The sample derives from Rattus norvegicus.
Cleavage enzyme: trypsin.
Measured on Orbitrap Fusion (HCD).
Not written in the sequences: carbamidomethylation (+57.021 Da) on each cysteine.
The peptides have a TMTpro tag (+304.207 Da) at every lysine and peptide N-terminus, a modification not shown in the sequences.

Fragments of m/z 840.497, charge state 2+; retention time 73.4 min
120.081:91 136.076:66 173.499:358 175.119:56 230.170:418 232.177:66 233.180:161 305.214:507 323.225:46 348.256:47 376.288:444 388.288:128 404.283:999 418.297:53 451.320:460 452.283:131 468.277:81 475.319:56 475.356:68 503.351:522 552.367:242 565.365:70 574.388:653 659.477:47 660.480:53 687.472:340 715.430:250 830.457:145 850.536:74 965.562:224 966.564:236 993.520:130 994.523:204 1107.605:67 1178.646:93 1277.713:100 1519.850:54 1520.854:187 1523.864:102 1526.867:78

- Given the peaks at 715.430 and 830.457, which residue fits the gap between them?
  That is a gap of 115.027, so it matches aspartate (D) (residue mass 115.027).

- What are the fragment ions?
  imm(Y) (136.076), whole tag (305.214), a1 (376.288), b1 (404.283), y1 (451.320), a2 (475.356), b2 (503.351), y2 (552.367), b3 (574.388), a4 (659.477), b4 (687.472), y3 (715.430), y4 (830.457), b5 (850.536), b6 (965.562), b6 13C (966.564), y5 (993.520)

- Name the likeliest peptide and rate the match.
  #1 VVAIYDYTK, 99%

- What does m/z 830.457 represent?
  The annotation at m/z 830.457 is y4, which stands for the last 4 residues (DYTK), charge 1+.

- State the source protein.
  Abl interactor 1 (Abi1, Q9QZM5), residues 419 to 427 (not unique: other genes encoding it, 2).

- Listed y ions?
  y1, y2, y3, y4 and y5.